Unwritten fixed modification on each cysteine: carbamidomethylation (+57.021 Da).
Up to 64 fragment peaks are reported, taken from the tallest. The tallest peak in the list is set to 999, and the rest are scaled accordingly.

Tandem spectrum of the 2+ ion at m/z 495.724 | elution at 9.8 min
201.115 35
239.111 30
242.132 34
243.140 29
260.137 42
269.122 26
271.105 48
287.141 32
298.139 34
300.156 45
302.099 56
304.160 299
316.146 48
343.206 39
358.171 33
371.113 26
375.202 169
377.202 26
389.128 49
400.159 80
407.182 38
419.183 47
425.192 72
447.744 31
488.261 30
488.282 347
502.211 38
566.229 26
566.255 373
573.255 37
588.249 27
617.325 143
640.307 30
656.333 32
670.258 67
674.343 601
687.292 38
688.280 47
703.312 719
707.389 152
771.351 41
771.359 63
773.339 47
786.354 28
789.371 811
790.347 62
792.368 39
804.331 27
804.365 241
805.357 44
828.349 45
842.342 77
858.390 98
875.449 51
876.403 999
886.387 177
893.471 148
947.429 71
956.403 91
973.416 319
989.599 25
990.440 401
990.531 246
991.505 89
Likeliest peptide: WTHFDER [0.99]
Modified residues: none
Molecular formula: C45H59N13O13
Calculated monoisotopic mass: 989.4355 Da
Bonds covered: 5 of 6
Species: Akkermansia muciniphila
Neutral mass: 989.433 Da
Fragment assignments: 260.137 [a2], 304.160 [y2], 400.159 [internal HFD], 407.182 [b3-18], 419.183 [y3], 425.192 [b3], 566.255 [y4], 687.292 [b5], 703.312 [y5], 786.354 [y6-18], 804.365 [y6], 990.440 [precursor]

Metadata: Sample from Akkermansia muciniphila ATCC BAA-835. Sample conditions: strain: ATCC BAA-835; treatment: monoculture; medium: BHI base medium; material: cell pellet; time: 24 h. enzyme=trypsin. Instrument = timsTOF Pro.